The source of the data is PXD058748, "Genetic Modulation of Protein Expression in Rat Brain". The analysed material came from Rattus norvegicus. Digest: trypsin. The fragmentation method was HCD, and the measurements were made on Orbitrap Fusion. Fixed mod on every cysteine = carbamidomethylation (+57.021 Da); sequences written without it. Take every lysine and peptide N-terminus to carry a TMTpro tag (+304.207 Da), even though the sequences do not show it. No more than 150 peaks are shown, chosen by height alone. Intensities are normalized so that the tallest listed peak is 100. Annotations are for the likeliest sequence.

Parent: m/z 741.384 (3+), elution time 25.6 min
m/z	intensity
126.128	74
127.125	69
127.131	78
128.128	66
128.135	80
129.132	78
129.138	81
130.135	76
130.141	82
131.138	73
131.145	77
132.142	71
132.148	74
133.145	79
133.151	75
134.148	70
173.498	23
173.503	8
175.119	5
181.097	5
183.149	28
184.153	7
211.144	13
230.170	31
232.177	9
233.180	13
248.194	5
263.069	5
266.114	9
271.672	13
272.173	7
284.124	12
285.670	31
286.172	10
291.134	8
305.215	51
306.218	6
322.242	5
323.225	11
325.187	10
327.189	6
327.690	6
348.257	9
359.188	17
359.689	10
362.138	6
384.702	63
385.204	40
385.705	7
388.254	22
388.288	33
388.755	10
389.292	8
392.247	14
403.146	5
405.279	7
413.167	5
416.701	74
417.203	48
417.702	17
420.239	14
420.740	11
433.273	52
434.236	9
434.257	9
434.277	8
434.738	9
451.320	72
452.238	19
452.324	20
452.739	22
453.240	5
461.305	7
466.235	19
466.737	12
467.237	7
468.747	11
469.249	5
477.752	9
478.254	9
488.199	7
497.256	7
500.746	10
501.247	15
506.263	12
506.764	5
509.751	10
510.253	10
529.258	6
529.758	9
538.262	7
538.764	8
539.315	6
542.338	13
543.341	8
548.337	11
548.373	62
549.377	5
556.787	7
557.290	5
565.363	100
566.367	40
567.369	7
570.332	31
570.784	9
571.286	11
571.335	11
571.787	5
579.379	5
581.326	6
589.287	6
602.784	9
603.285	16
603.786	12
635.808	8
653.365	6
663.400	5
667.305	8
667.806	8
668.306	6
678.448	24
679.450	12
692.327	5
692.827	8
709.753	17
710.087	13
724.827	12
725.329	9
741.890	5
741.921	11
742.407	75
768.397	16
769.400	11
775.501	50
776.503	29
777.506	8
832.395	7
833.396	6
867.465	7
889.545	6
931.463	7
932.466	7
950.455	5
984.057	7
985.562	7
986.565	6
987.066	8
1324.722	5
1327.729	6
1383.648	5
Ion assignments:
451.320	y1
565.363	y2
678.448	y3
775.501	y4
388.254	y4^2
889.545	y5
433.273	b1
570.332	b2
285.670	b2^2
359.188	b3^2
832.395	b4
416.701	b4^2
931.463	b5
466.235	b5^2
509.751	b6^2
538.262	b7^2
602.784	b8^2
667.305	b9^2
548.337	y2-NH3
653.365	b3-CH4SO
768.397	b4-CH4SO
867.465	b5-CH4SO
500.746	b6-H2O^2
529.258	b7-H2O^2
1383.648	b10-CH4SO
405.279	a1
542.338	a2
183.149	internal PL-CO
211.144	internal PL
263.069	internal M(+15.99)D
325.187	internal NPL
362.138	internal M(+15.99)DV
403.146	internal SGEE
305.215	tag ion
126.128	reporter
127.125	reporter
127.131	reporter
128.128	reporter
128.135	reporter
129.132	reporter
129.138	reporter
130.135	reporter
130.141	reporter
131.138	reporter
131.145	reporter
132.142	reporter
132.148	reporter
133.145	reporter
133.151	reporter
134.148	reporter
184.153	internal PL-CO iso1
286.172	b2^2 iso1
306.218	tag ion iso1
359.689	b3^2 iso1
388.755	y4^2 iso1
417.203	b4^2 iso1
417.702	b4^2 iso2
434.277	b1 iso1
452.324	y1 iso1
466.737	b5^2 iso1
467.237	b5^2 iso2
510.253	b6^2 iso1
538.764	b7^2 iso1
543.341	a2 iso1
566.367	y2 iso1
567.369	y2 iso2
571.335	b2 iso1
667.806	b9^2 iso1
668.306	b9^2 iso2
679.450	y3 iso1
769.400	b4-CH4SO iso1
776.503	y4 iso1
777.506	y4 iso2
833.396	b4 iso1
932.466	b5 iso1
Best candidate: QHM(+15.99)DVSGEENPLNK
Probability correct: 99%
Lower-ranked matches: none in contention
Modified residues: oxidation on M3; Elemental formula: C81[13C]14H154N22[15N]4O32S; Calculated mass: 2221.1294 Da; Matched intensity: 71%; Taxon: Rattus norvegicus; Precursor neutral mass: 2221.130 Da; Order not shown by the fragments: none